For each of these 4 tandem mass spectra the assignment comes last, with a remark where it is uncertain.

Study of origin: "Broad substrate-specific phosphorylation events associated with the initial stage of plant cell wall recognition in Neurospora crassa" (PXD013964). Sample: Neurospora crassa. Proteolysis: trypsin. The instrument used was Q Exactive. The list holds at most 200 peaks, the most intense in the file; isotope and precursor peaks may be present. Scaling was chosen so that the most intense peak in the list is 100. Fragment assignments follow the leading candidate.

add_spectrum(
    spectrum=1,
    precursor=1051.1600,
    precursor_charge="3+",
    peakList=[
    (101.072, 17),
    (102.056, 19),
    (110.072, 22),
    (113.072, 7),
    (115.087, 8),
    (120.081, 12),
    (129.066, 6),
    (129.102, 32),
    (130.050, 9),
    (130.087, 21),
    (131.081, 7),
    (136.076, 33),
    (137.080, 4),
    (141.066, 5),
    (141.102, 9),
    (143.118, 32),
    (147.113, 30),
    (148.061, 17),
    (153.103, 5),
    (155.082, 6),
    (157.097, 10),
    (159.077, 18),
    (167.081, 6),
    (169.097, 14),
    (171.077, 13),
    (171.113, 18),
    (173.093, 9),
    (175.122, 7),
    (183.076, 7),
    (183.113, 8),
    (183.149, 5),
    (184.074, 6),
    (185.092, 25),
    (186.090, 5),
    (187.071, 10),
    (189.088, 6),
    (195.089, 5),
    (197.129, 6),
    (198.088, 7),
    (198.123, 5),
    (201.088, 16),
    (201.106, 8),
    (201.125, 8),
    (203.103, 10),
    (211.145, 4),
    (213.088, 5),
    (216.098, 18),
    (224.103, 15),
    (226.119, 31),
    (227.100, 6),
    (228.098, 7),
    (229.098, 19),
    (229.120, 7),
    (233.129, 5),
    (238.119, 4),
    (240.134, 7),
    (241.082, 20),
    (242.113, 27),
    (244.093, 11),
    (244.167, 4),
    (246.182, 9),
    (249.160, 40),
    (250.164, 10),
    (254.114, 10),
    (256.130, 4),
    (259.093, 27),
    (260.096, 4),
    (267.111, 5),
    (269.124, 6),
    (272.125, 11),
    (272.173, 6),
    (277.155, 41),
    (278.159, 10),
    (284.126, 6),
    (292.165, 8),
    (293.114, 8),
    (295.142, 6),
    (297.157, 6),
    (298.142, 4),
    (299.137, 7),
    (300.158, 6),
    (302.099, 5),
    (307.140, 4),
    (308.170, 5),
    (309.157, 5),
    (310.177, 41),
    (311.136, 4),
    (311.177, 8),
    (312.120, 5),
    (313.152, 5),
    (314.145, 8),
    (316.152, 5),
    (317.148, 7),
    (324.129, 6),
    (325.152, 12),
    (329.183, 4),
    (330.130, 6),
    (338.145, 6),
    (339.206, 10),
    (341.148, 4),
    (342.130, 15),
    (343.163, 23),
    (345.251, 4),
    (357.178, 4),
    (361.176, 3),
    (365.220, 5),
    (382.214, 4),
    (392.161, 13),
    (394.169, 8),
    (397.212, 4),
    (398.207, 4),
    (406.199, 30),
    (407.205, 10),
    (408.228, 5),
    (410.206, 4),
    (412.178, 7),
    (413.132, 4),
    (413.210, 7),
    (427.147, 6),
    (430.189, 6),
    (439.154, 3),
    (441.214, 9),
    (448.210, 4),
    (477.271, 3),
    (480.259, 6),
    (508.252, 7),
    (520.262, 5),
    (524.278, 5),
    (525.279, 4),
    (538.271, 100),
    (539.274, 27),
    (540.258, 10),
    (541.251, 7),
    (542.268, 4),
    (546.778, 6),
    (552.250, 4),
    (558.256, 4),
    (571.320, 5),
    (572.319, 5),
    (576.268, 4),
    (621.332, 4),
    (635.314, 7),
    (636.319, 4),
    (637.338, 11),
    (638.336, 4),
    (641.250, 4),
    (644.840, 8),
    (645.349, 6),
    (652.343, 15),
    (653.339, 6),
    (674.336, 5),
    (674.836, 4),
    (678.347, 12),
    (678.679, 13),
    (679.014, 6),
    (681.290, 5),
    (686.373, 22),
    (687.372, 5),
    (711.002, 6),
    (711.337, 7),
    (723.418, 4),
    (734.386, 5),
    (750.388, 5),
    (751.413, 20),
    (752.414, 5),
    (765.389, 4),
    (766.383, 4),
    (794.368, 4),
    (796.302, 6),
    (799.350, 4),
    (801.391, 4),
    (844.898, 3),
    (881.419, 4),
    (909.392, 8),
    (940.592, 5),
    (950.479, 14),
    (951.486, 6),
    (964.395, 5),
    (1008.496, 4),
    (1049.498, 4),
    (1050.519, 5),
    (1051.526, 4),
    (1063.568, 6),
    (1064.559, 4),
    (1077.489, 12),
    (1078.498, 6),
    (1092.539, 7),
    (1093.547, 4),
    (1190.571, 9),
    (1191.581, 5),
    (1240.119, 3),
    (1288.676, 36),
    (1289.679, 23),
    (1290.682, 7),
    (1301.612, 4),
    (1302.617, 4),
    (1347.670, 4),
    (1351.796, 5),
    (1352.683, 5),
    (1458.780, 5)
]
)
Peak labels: 147.113 is y1 | 310.177 is y2 | 441.214 is y3 | 538.271 is y4 | 637.338 is y5 | 950.479 is y8 | 1063.568 is y9 | 1288.676 is y11 | 644.840 is y11 2+ | 1458.780 is y13 | 159.077 is b2 | 361.176 is b4 | 448.210 is b5 | 576.268 is b6 | 129.102 is y1-H2O | 130.087 is y1-NH3 | 292.165 is y2-H2O | 520.262 is y4-H2O | 141.066 is b2-H2O | 242.113 is b3-H2O | 343.163 is b4-H2O | 558.256 is b6-H2O | 131.081 is a2 | 299.137 is int TSQ-H2O | 308.170 is int HGI | 314.145 is int GQQ | 317.148 is int TSQ | 324.129 is int EHG | 329.183 is int SQL | 339.206 is int IPQ | 652.343 is int PQIGQQ | 101.072 is immonium Q | 102.056 is immonium E | 110.072 is immonium H | 136.076 is immonium Y | 137.080 is immonium Y M+1 | 311.177 is y2 M+1 | 539.274 is y4 M+1 | 638.336 is y5 M+1 | 951.486 is y8 M+1 | 1289.679 is y11 M+1 | 1290.682 is y11 M+2
Assignment: ASTTSQLS(ph)VDLEDEHGIPQIGQQVPMYK
Confidence in the match: weak, 55%
Runners-up: ASTTS(ph)QLSVDLEDEHGIPQIGQQVPMYK (very weak, 15%); AST(ph)TSQLSVDLEDEHGIPQIGQQVPMYK (very weak, 10%); ASTT(ph)SQLSVDLEDEHGIPQIGQQVPMYK (very weak, 5%)

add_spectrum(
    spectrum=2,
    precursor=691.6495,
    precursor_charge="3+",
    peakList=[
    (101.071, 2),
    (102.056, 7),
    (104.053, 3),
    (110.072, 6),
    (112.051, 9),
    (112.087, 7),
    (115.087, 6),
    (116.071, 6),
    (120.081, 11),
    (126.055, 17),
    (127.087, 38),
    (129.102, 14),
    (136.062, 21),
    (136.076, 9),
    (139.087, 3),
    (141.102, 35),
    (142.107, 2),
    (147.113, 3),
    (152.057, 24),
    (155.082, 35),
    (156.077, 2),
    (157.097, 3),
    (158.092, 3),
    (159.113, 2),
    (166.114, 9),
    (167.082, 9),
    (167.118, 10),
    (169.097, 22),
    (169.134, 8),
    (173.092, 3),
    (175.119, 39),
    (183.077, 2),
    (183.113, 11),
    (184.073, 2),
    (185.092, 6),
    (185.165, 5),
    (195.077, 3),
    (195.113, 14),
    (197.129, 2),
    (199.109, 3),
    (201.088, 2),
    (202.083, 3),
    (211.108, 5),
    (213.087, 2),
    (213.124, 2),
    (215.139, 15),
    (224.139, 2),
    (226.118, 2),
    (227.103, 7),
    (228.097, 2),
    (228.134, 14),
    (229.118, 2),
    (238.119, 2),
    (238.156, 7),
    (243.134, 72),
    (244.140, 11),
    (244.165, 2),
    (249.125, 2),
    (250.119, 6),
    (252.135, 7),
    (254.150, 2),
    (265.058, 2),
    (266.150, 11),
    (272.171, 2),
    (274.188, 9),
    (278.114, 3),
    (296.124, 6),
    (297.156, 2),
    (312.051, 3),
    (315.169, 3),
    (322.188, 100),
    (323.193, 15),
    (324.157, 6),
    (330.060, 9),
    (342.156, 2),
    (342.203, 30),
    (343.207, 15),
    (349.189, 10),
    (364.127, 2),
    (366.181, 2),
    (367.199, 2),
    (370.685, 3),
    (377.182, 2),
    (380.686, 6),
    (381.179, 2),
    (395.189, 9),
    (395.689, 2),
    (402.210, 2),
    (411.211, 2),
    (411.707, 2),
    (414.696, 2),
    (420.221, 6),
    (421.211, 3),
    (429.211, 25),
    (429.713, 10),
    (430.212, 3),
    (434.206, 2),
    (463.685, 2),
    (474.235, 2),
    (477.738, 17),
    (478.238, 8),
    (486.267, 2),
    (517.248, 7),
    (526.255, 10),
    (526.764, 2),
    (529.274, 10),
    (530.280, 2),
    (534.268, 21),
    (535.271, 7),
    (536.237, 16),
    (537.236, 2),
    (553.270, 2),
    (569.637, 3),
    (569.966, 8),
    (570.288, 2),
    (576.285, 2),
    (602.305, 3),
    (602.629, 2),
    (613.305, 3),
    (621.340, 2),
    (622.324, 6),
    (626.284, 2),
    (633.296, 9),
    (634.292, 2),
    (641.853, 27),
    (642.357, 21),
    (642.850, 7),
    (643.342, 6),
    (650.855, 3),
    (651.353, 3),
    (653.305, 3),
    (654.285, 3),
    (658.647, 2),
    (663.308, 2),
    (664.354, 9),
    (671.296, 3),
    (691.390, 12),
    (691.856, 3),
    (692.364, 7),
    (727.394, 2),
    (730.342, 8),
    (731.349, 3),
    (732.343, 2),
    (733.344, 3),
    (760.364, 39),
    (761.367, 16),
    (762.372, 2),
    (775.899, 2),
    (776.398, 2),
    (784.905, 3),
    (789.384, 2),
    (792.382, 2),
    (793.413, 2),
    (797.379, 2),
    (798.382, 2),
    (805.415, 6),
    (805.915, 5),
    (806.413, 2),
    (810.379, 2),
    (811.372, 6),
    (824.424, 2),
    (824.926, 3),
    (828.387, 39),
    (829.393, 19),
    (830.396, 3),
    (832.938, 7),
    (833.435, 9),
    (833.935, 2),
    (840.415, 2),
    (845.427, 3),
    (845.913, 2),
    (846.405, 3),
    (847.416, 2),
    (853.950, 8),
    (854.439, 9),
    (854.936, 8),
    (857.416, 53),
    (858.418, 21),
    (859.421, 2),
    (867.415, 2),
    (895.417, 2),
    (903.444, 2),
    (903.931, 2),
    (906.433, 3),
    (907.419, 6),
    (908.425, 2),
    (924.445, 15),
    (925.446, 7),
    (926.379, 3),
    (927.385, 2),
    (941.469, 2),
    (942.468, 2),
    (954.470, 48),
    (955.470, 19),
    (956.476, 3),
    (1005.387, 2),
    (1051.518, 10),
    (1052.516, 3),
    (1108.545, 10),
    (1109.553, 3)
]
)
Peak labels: 175.119 is y1 | 322.188 is y2 | 534.268 is y4 | 663.308 is y5 | 760.364 is y6 | 380.686 is y6 2+ | 857.416 is y7 | 429.211 is y7 2+ | 954.470 is y8 | 477.738 is y8 2+ | 1051.518 is y9 | 1108.545 is y10 | 228.134 is b2 | 315.169 is b3 | 158.092 is y1-NH3 | 211.108 is b2-NH3 | 297.156 is b3-H2O | 671.296 is b7-H3PO4 | 867.415 is b9-H3PO4 | 924.445 is b10-H3PO4 | 1005.387 is b10-NH3 | 252.135 is int GPP | 254.150 is int PVG | 324.157 is int PPE | 349.189 is int GPPP | 364.127 is int S(ph)PV | 421.211 is int PPPE | 536.237 is int PPEPD | 102.056 is immonium E | 112.087 is immonium R-NH3 | 120.081 is immonium F | 323.193 is y2 M+1 | 429.713 is y7 2+ M+1 | 430.212 is y7 2+ M+2 | 478.238 is y8 2+ M+1 | 535.271 is y4 M+1 | 537.236 is int PPEPD M+1 | 761.367 is y6 M+1 | 762.372 is y6 M+2 | 858.418 is y7 M+1 | 859.421 is y7 M+2 | 925.446 is b10-H3PO4 M+1 | 955.470 is y8 M+1 | 956.476 is y8 M+2 | 1052.516 is y9 M+1 | 1109.553 is y10 M+1
Assignment: LNSSAES(ph)PVGPPPPEPDFR
Confidence in the match: moderate, 75%
Runners-up: LNSS(ph)AESPVGPPPPEPDFR (very weak, 15%)

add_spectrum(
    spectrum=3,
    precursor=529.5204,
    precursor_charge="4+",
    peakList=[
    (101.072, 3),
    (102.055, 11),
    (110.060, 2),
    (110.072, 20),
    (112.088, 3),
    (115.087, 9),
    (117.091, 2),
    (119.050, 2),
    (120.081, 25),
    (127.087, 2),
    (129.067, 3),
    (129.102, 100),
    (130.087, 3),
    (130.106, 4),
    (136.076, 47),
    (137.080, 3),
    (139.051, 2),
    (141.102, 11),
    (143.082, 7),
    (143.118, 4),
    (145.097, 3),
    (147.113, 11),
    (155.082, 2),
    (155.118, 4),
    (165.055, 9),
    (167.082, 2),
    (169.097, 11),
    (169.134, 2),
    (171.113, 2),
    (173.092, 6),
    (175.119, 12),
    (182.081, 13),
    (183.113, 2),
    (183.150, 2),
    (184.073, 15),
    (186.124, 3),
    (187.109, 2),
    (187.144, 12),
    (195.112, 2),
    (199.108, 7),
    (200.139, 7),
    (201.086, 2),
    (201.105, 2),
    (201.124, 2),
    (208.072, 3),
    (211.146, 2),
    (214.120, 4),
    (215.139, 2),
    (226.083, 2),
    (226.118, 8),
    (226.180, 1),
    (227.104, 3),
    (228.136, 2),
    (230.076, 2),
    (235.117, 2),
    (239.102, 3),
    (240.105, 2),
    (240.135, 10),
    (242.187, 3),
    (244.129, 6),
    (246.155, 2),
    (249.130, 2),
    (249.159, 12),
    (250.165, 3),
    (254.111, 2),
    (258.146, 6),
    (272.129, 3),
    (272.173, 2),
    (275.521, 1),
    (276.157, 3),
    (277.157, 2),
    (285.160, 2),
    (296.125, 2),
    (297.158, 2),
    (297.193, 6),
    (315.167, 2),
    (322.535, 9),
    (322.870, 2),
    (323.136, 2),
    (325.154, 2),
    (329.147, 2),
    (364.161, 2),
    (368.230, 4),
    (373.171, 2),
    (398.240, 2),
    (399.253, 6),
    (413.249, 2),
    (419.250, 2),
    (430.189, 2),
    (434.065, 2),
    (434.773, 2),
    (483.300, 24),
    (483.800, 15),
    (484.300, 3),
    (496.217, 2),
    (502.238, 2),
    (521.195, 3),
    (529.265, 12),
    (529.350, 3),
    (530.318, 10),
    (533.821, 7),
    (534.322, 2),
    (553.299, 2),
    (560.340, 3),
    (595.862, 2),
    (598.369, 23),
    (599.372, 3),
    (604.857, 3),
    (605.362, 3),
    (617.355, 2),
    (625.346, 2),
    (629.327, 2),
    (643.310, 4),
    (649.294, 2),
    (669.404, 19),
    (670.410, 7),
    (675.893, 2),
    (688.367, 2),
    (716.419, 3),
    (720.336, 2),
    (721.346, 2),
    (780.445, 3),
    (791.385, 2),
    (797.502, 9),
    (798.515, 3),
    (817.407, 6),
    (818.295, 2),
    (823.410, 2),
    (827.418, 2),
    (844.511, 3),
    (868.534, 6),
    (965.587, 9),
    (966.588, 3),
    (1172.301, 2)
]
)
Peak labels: 147.113 is y1 | 598.369 is y5 | 669.404 is y6 | 797.502 is y7 | 399.253 is y7 2+ | 868.534 is y8 | 434.773 is y8 2+ | 965.587 is y9 | 483.300 is y9 2+ | 322.535 is y9 3+ | 533.821 is y10 2+ | 604.857 is y12 2+ | 675.893 is y14 2+ | 129.102 is y1-H2O | 130.087 is y1-NH3 | 560.340 is y11-H2O 2+ | 595.862 is y12-H2O 2+ | 226.083 is b2-H2O | 818.295 is b7-H2O | 102.055 is a1 | 214.120 is int AAA | 226.118 is int AAT-H2O | 244.129 is int AAT | 297.193 is int PAK | 315.167 is int AAAT | 368.230 is int PAKA | 398.240 is int TPAK | 112.088 is immonium R-NH3 | 130.106 is y1-H2O M+1 | 322.870 is y9 3+ M+1 | 483.800 is y9 2+ M+1 | 484.300 is y9 2+ M+2 | 534.322 is y10 2+ M+1 | 599.372 is y5 M+1 | 605.362 is y12 2+ M+1 | 670.410 is y6 M+1 | 966.588 is y9 M+1
Assignment: ENS(ph)PEKAAAATPAKAPRPTK
Confidence in the match: strong, 90%
Calculated monoisotopic mass: 2114.0521 Da
Bonds covered: 9 of 19

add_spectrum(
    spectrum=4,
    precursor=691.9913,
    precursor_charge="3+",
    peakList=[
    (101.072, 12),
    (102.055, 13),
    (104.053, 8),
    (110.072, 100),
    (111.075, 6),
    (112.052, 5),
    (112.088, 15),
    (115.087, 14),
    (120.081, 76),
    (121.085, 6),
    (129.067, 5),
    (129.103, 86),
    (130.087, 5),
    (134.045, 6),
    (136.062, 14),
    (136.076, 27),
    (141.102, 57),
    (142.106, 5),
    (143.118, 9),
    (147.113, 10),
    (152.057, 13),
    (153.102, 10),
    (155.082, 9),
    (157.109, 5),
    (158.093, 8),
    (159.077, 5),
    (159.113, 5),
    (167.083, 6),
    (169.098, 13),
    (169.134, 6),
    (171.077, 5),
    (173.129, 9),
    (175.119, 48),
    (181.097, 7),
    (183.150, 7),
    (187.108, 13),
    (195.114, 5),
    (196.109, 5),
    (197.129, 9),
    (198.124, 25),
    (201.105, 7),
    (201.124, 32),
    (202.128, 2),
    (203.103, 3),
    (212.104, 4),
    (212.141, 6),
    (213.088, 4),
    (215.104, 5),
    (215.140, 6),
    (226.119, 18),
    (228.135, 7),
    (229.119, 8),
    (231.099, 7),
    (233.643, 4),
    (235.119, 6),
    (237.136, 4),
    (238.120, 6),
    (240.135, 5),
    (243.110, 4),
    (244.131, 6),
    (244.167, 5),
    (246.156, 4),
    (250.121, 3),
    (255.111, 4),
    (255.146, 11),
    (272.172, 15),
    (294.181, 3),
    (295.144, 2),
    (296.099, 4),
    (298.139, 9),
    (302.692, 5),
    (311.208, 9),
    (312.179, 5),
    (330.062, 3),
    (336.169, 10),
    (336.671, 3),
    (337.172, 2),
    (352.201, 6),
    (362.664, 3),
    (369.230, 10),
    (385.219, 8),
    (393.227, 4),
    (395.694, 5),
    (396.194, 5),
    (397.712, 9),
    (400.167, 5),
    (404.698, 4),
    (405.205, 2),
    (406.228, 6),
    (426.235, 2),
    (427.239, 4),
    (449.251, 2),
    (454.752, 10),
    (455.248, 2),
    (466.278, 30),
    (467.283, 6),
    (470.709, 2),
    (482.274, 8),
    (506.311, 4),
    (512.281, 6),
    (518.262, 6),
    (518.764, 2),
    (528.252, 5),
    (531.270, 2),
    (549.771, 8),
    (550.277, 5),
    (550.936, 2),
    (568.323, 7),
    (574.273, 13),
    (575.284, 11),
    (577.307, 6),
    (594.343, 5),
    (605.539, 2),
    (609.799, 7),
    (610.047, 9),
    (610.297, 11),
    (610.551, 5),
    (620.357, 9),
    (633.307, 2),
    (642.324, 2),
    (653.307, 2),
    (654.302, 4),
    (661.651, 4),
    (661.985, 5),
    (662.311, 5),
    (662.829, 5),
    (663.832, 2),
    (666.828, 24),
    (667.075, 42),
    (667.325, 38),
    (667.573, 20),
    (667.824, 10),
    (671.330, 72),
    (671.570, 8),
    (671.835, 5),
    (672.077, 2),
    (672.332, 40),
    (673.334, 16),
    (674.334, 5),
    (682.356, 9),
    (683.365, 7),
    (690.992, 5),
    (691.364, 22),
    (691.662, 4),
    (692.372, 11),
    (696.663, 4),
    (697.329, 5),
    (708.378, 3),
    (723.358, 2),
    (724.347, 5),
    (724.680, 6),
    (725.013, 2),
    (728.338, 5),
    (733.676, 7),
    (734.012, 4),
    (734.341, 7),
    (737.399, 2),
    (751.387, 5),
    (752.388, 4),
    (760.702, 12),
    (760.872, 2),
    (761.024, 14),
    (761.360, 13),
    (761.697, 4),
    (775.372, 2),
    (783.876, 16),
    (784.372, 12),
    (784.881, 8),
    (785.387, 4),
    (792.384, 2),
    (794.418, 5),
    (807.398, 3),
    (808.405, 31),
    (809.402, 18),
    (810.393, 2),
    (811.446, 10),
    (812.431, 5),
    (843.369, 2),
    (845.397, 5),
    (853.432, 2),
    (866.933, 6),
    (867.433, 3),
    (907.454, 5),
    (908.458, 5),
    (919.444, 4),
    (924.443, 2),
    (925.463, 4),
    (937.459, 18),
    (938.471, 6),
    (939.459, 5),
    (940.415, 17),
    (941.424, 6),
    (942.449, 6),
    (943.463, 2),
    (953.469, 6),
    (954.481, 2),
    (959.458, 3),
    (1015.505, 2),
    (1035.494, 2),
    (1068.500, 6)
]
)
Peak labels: 175.119 is y1 | 246.156 is y2 | 393.227 is y3 | 506.311 is y4 | 620.357 is y5 | 751.387 is y6 | 808.405 is y7 | 937.459 is y8 | 1068.500 is y9 | 244.131 is b2 | 157.109 is y1-H2O | 158.093 is y1-NH3 | 396.194 is y7-NH3 2+ | 919.444 is y8-H2O | 574.273 is y10-H2O 2+ | 866.933 is y15-H3PO4 2+ | 924.443 is y16-H3PO4 2+ | 226.119 is b2-H2O | 811.446 is b7-H3PO4 | 406.228 is b7-H3PO4 2+ | 454.752 is b8-H3PO4 2+ | 792.384 is b14-H3PO4 2+ | 101.072 is immonium Q | 102.055 is immonium E | 104.053 is immonium M | 112.088 is immonium R-NH3 | 120.081 is immonium F | 121.085 is immonium F M+1 | 752.388 is y6 M+1 | 809.402 is y7 M+1 | 867.433 is y15-H3PO4 2+ M+1
Assignment: KDTRLS(ph)QPMEGMNLFAR
Confidence in the match: moderate, 65%
Runners-up: KDT(ph)RLSQPMEGMNLFAR (very weak, 25%)